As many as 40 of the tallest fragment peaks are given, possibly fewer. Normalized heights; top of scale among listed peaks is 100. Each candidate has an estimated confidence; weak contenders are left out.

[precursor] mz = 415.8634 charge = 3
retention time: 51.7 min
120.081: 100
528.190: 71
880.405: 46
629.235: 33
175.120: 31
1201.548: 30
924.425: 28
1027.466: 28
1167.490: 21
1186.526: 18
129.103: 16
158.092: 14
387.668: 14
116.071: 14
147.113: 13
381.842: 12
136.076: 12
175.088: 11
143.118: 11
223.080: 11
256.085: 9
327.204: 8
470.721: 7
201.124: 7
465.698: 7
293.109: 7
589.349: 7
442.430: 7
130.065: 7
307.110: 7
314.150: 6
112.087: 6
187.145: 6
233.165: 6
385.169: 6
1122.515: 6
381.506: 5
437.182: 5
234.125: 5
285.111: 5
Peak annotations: none made
Proposed sequence: not identified
Precursor neutral mass: 1244.568 Da

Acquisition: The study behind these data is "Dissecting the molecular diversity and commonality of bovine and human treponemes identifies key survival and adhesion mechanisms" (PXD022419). Experimental condition: organism: Treponema sp. T19; material: cell pellet. Protein digestion was performed with trypsin. Instrument | Q Exactive.